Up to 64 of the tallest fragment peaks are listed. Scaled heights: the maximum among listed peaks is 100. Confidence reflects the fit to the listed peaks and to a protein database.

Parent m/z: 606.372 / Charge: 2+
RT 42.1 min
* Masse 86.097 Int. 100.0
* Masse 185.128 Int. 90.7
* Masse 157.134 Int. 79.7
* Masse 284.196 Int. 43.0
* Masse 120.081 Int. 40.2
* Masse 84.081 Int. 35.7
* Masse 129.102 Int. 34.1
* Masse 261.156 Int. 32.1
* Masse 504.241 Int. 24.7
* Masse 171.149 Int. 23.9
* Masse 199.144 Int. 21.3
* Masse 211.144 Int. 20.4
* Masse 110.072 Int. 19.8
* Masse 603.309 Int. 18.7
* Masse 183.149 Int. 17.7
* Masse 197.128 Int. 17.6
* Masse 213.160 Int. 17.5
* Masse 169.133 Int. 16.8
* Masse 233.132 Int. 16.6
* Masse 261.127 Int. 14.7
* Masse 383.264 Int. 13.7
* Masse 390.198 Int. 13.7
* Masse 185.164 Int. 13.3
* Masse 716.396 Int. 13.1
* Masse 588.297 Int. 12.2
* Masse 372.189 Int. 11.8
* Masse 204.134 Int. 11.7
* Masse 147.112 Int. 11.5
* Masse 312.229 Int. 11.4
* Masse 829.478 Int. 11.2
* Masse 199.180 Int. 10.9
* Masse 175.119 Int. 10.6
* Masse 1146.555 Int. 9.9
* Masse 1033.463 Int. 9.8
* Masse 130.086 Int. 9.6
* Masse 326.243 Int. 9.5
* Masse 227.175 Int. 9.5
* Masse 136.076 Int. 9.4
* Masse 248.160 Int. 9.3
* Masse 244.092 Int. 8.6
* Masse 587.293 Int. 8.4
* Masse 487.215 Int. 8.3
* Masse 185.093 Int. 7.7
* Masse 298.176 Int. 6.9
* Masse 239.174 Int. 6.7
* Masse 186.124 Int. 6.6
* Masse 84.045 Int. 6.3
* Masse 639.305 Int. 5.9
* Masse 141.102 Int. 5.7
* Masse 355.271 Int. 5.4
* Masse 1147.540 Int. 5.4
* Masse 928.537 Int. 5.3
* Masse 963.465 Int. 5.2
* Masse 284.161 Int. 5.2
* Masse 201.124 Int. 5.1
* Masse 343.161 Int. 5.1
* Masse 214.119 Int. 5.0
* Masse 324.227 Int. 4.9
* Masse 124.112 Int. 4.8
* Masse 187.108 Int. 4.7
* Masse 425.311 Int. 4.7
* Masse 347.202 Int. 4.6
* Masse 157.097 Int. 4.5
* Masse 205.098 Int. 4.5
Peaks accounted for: 147.11: y1 +K, 204.13: y2 +G, 390.20: y3 +E[Carbamidomethyl], 504.24: y4 +N, 603.31: y5 +V, 716.40: y6 +L, 829.48: y7 +L, 928.54: y8 +V, 185.13: b2 +AI, 284.20: b3 +V, 383.26: b4 +V, 129.10: y1-H2O, 130.09: y1-NH3, 186.12: y2-H2O, 187.11: y2-NH3, 372.19: y3-H2O, 487.22: y4-NH3, 157.13: a2, 355.27: a4, 171.15: VV-CO internal, 185.16: IV-CO internal, 199.14: VV internal, 199.18: LL-CO internal, 213.16: IV internal, 214.12: VN internal, 227.18: LL internal, 244.09: E[Carbamidomethyl]G internal, 312.23: IVV internal, 326.24: VLL internal, 425.31: IVVL internal, 84.08: imm. K-NH3, 86.10: imm. L/I
Best candidate: AIVVLLVNE[Carbamidomethyl]GK (0.70) / AIVVLLVNEGK[Carbamidomethyl] (0.05)

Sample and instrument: The protease here was trypsin. How were the ions fragmented? By HCD.